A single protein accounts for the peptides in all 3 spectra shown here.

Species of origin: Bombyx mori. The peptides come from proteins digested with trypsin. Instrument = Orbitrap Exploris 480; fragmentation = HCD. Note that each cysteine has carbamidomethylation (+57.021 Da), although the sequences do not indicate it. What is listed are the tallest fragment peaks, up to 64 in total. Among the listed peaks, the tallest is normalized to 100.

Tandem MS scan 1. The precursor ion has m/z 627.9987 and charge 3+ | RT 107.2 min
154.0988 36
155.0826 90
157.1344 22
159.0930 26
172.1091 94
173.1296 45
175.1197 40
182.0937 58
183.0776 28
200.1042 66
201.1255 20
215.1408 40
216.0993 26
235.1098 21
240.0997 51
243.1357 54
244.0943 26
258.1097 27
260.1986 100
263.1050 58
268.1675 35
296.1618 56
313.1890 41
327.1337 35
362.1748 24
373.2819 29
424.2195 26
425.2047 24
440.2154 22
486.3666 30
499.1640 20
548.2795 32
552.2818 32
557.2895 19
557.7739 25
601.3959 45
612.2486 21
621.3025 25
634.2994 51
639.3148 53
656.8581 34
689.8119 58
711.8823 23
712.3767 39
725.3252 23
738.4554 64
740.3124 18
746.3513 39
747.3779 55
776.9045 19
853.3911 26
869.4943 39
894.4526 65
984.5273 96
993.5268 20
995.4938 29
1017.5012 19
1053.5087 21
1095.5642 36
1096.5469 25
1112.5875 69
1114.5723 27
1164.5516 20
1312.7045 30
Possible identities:
  QALEQSLQDMHDLLLK (confidence 99%)
Annotation: 172.1091 -> a2, 173.1296 -> SL-CO internal, 182.0937 -> b2-H2O, 183.0776 -> b2-NH3, 200.1042 -> b2, 201.1255 -> SL internal, 215.1408 -> LE-CO internal, 216.0993 -> QS internal, 240.0997 -> EQ-H2O internal, 243.1357 -> LE internal, 244.0943 -> QD internal, 258.1097 -> EQ internal, 260.1986 -> y2, 296.1618 -> b3-NH3, 313.1890 -> b3, 373.2819 -> y3, 424.2195 -> b4-H2O, 425.2047 -> b4-NH3, 486.3666 -> y4, 499.1640 -> DMHD internal, 548.2795 -> y9-NH3++, 552.2818 -> b5-H2O, 601.3959 -> y5, 639.3148 -> b6-H2O, 656.8581 -> y11++, 689.8119 -> b12-H2O++, 711.8823 -> y12-H2O++, 712.3767 -> y12-NH3++, 738.4554 -> y6, 746.3513 -> b13-H2O++, 776.9045 -> y13-NH3++, 869.4943 -> y7, 984.5273 -> y8, 995.4938 -> b9-H2O, 1095.5642 -> y9-NH3, 1112.5875 -> y9, 1312.7045 -> y11
Probable co-eluting peptide: FDVFINMVDR, 2+, precursor 628.31. Ions: 175.1197 -> y1, 263.1050 -> b2, 362.1748 -> b3, 634.2994 -> y5, 894.4526 -> y7, 993.5268 -> y8

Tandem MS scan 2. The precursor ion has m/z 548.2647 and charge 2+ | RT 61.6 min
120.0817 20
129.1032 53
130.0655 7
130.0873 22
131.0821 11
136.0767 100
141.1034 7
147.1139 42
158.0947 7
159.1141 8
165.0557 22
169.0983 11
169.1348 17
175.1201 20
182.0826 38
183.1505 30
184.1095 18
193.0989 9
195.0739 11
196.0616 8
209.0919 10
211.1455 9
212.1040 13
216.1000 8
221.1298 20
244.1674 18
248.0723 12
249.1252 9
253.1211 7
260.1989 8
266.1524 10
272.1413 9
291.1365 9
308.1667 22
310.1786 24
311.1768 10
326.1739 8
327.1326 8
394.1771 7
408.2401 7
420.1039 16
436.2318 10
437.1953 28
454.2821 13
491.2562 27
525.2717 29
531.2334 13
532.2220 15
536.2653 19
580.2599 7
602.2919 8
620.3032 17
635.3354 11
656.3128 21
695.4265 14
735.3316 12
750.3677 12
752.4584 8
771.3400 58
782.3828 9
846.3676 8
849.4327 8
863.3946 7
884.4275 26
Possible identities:
  NPLDMSQYK (confidence 99%)
Annotation: 129.1032 -> y1-H2O, 130.0873 -> y1-NH3, 136.0767 -> immonium Y, 147.1139 -> y1, 184.1095 -> a2, 212.1040 -> b2, 308.1667 -> b3-NH3, 310.1786 -> y2, 326.1739 -> PLD internal, 525.2717 -> y4, 656.3128 -> y5, 771.3400 -> y6, 884.4275 -> y7
Probable co-eluting peptide: SCVGIWSCK, 2+, precursor 548.75. Ions: 248.0723 -> b2, 394.1771 -> y3, 580.2599 -> y4, 750.3677 -> y6, 849.4327 -> y7

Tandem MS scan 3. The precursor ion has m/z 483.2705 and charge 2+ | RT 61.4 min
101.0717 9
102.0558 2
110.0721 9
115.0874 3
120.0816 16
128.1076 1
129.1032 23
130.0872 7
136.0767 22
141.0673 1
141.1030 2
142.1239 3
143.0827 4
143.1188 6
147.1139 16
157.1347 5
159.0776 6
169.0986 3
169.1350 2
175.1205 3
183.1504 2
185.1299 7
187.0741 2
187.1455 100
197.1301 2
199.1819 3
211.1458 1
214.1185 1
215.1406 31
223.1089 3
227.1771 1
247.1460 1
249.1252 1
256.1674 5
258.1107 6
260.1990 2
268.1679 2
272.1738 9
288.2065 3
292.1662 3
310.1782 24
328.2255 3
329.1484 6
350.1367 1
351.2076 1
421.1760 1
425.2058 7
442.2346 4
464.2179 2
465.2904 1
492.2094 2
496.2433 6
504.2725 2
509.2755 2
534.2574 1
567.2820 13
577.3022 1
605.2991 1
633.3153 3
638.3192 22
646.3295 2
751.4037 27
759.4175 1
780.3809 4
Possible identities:
  TLLAAADYK (confidence 99%)
Annotation: 115.0874 -> AA-CO internal, 129.1032 -> y1-H2O, 130.0872 -> y1-NH3, 136.0767 -> immonium Y, 143.0827 -> AA internal, 147.1139 -> y1, 157.1347 -> LA-CO internal, 159.0776 -> AD-CO internal, 185.1299 -> LA internal, 187.0741 -> AD internal, 187.1455 -> a2, 197.1301 -> b2-H2O, 199.1819 -> LL-CO internal, 214.1185 -> AAA internal, 215.1406 -> b2, 227.1771 -> LL internal, 256.1674 -> LAA internal, 258.1107 -> AAD internal, 292.1662 -> y2-H2O, 310.1782 -> y2, 328.2255 -> b3, 329.1484 -> AAAD internal, 350.1367 -> ADY internal, 421.1760 -> AADY internal, 425.2058 -> y3, 496.2433 -> y4, 567.2820 -> y5, 638.3192 -> y6, 751.4037 -> y7

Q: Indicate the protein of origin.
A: Choline/carnitine acyltransferase domain-containing protein (A0A8R2ASD8).

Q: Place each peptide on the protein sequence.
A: TLLAAADYK (229-237), NPLDMSQYK (253-261), QALEQSLQDMHDLLLK (690-705).

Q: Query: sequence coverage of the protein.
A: Together they cover 34 out of 711 residues (5%).